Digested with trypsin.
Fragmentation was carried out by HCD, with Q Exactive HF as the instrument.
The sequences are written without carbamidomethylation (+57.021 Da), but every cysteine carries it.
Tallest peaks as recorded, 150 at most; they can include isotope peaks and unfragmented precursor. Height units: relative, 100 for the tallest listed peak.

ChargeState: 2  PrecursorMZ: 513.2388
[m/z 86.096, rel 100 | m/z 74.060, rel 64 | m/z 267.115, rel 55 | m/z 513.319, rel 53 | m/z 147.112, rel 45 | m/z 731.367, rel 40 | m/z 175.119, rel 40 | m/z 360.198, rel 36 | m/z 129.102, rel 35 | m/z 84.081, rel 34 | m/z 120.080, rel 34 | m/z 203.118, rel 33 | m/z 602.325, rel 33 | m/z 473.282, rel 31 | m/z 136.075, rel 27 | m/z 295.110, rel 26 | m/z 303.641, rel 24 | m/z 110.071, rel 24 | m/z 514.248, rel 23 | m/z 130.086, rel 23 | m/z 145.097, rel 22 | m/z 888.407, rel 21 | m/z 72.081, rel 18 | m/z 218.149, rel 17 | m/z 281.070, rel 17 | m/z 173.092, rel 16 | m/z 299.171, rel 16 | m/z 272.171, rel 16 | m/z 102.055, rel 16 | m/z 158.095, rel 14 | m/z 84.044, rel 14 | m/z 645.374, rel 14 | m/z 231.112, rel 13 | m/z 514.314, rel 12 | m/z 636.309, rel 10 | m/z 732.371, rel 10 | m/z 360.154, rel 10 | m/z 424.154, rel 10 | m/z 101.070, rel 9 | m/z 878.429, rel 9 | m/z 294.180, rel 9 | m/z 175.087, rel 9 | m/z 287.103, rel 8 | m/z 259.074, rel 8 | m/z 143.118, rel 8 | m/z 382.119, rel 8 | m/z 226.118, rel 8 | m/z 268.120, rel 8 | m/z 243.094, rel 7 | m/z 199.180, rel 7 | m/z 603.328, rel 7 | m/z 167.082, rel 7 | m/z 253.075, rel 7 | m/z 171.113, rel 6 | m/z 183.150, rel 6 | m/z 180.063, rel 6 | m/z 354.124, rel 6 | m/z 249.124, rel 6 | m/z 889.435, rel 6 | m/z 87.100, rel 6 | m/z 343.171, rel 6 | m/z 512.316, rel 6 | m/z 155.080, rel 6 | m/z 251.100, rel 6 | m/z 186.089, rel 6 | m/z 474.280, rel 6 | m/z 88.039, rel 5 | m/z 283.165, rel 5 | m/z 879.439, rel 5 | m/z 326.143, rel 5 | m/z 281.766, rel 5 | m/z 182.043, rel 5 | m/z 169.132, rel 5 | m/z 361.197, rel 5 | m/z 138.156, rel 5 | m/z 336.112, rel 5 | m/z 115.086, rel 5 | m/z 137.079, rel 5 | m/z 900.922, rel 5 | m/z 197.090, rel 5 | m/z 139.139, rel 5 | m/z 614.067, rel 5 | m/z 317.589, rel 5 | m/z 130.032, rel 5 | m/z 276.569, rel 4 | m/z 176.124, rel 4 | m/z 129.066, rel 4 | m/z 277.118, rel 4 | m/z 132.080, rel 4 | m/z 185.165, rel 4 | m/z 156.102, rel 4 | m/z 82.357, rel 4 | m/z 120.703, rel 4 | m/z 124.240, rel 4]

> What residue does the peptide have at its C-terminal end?
Arginine, symbol R.

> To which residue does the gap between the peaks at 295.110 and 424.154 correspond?
Peak-to-peak difference 129.044; matches glutamate (E), residue mass 129.043.

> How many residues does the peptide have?
A total of 8 residues.

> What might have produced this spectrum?
M[Oxidation]FEELGQR
Probability: 0.99

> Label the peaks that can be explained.
imm L/I (86.096); a2 (267.115); y6 (731.367); y1 (175.119); y3 (360.198); imm F (120.080); y5 (602.325); y4 (473.282); b2 (295.110); int(LGQ) (299.171); imm E (102.055); y1-NH3 (158.095); imm E-H2O (84.044); b2-CH4SO (231.112); y6+i (732.371); b3-CH4SO (360.154); b3 (424.154); imm Q (101.070); y7 (878.429); a2+i (268.120); y5+i (603.328); imm L/I+i (87.100); y3-NH3 (343.171); y7+i (879.439); y1+i (176.124)

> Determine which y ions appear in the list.
y1, y3, y4, y5, y6 and y7.

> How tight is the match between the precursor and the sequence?
The m/z should be 513.2397 in theory, so the error is -1.7 ppm.

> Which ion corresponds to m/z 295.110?
The signal at m/z 295.110 corresponds to b2, namely the first 2 residues (MF), charge 1+.